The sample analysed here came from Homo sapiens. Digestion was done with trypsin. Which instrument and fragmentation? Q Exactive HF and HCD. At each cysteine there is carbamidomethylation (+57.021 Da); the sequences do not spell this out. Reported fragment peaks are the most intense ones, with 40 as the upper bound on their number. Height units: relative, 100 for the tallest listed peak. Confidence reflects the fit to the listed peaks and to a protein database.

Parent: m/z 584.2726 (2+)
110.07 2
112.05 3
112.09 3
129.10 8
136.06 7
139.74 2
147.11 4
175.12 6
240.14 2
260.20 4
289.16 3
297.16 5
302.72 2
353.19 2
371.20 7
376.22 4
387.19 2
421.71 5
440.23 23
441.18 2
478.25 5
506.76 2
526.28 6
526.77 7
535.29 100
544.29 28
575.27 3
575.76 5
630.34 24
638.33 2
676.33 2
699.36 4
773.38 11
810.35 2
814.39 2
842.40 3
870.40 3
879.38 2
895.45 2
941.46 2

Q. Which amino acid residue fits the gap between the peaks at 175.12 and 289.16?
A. The residue matching the gap of 114.04 is asparagine (N), residue mass 114.04.

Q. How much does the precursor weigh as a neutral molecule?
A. 1166.531 Da, calculated as (m/z − 1.00728) × 2.

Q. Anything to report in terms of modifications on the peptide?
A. Yes, report phosphorylation on S4.

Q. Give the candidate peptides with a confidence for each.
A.
#1 RVDS[+79.9663]PMLNR (99%)

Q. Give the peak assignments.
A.
  112.09 immonium R-NH3
  175.12 y1
  289.16 y2
  353.19 b3-H2O
  371.20 b3
  440.23 b4-H3PO4
  535.29 prec-H3PO4++
  575.27 prec-H2O++
  575.76 prec-NH3++
  630.34 y5
  699.36 y6-H3PO4
  814.39 y7-H3PO4
  879.38 b7
  895.45 b8-H3PO4

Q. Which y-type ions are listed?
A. y1, y2 and y5.

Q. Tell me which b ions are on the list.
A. b3 and b7.

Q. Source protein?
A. Serine/threonine-protein kinase BRSK2 (BRSK2, Q8IWQ3), residues 364 to 372.

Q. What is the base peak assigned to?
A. You are looking at prec-H3PO4++ at m/z 535.29, which corresponds to the whole peptide after loss of phosphoric acid.